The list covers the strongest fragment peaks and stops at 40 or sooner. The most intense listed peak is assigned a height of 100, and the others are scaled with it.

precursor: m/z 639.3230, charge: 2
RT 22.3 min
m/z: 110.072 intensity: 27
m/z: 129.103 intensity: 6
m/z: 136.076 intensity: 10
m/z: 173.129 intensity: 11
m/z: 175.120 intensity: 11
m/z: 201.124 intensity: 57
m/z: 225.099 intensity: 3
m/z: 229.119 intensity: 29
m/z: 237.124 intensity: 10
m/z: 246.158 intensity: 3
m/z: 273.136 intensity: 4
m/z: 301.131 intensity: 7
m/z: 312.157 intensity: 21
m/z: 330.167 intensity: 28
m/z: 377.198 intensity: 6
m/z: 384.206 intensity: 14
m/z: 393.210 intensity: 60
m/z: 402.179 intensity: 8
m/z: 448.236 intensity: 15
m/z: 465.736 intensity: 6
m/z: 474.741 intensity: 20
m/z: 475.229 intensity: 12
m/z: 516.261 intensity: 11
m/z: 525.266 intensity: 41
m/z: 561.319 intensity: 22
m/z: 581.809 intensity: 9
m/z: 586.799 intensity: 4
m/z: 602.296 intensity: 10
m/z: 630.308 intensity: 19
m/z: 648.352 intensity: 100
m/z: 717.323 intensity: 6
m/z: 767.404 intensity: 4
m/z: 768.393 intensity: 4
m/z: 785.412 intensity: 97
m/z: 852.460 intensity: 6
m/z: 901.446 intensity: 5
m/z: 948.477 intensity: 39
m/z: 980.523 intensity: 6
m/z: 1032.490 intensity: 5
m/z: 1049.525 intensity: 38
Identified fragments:
ion	m/z
y1	175.120
y2	246.158
y3	377.198
y4	448.236
y5	561.319
y6	648.352
y7	785.412
y7++	393.210
y8	948.477
y8++	474.741
y9	1049.525
y9++	525.266
y10++	581.809
b2	229.119
b3	330.167
b6	717.323
b8	901.446
b9	1032.490
y7-H2O	767.404
y7-NH3	768.393
y7-H2O++	384.206
y8-H2O++	465.736
y9-H2O++	516.261
b3-H2O	312.157
a2	201.124
internal HS	225.099
internal YH-CO	273.136
internal YH	301.131
internal TYH	402.179
immonium H	110.072
immonium Y	136.076
Proposed peptide: DITYHSLAMAR (99%)
Elemental formula: C55H88N16O17S | Monoisotopic mass: 1276.6234 Da | Precursor error: +6.3 ppm | Explained intensity: 89% | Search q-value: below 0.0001 | Precursor neutral mass: 1276.631 Da | Residues the ladder does not order: none

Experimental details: The study covers Nitratidesulfovibrio vulgaris str. Hildenborough and Methanococcus maripaludis S2. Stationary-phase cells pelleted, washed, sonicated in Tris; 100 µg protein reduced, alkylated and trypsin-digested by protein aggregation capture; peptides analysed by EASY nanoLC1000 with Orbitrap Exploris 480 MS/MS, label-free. Sample details: material: whole cells; medium: CCMA medium, anaerobic, 37 °C; time: stationary phase. The digest was prepared with trypsin. Acquisition: HCD on Orbitrap Exploris 480.